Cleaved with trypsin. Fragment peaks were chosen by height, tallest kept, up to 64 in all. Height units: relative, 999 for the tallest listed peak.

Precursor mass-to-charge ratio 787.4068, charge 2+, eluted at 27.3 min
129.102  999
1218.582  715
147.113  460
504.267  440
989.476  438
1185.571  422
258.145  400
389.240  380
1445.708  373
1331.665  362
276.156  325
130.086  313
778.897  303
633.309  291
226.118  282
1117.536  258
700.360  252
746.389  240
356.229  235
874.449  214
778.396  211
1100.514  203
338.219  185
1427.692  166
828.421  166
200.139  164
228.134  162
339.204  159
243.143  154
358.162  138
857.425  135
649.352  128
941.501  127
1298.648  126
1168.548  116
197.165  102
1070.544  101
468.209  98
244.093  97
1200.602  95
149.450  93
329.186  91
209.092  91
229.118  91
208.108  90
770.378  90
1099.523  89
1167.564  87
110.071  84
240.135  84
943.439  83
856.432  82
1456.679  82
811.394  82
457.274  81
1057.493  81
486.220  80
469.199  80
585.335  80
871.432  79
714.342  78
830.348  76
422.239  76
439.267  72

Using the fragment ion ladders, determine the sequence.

The neutral mass is 1572.799 Da for the 2+ precursor at m/z 787.4068.

For the y series, read from the C-terminus and start from water plus a proton (19.018):
y1 147.113: +128.095 = K
y2 276.156: +129.043 = E
y3 389.240: +113.084 = L/I
y4 504.267: +115.027 = D
y5 633.309: +129.042 = E
y6 746.389: +113.080 = L/I
y7 874.449: +128.060 = Q
y8 989.476: +115.027 = D
y9 1117.536: +128.060 = Q
y10 1218.582: +101.046 = T
y11 1331.665: +113.083 = L/I
y12 1445.708: +114.043 = N
MH+ minus the last y ion: 128.10 = K

In the b series, reading runs from the N-terminus and begins at a proton (1.007):
b2 243.143: +242.136 = maybe E + L/I, or K + N; order not shown
b3 356.229: +113.086 = L/I
b4 457.274: +101.045 = T
b5 585.335: +128.061 = Q
b6 700.360: +115.025 = D
b7 828.421: +128.061 = Q
b8 941.501: +113.080 = L/I
b9 1070.544: +129.043 = E
b10 1185.571: +115.027 = D
b11 1298.648: +113.077 = L/I
b12 1427.692: +129.044 = E
Gap from the last b ion to MH+ - H2O: 128.10 = K

matched_peptide = KNLTQDQLEDLEK; calculated_mass = 1572.800 Da. Caveat: nothing in these steps tells L from I.

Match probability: 99%
Fragment assignments: 147.113 [y1+]; 276.156 [y2+]; 389.240 [y3+]; 504.267 [y4+]; 633.309 [y5+]; 746.389 [y6+]; 874.449 [y7+]; 989.476 [y8+]; 1117.536 [y9+]; 1218.582 [y10+]; 1331.665 [y11+]; 1445.708 [y12+]; 243.143 [b2+]; 356.229 [b3+]; 457.274 [b4+]; 585.335 [b5+]; 700.360 [b6+]; 828.421 [b7+]; 941.501 [b8+]; 1070.544 [b9+]; 1185.571 [b10+]; 1298.648 [b11+]; 1427.692 [b12+]; 714.342 [b12++]; 129.102 [y1-H2O+]; 130.086 [y1-NH3+]; 258.145 [y2-H2O+]; 856.432 [y7-H2O+]; 857.425 [y7-NH3+]; 1099.523 [y9-H2O+]; 1100.514 [y9-NH3+]; 226.118 [b2-NH3+]; 338.219 [b3-H2O+]; 339.204 [b3-NH3+]; 439.267 [b4-H2O+]; 811.394 [b7-NH3+]; 1167.564 [b10-H2O+]; 1168.548 [b10-NH3+]; 778.396 [precursor-H2O++]; 778.897 [precursor-NH3++]; 200.139 [internal NL-CO]; 228.134 [internal NL]; 229.118 [internal DL]; 244.093 [internal QD]; 358.162 [internal LED]; 486.220 [internal DQLE]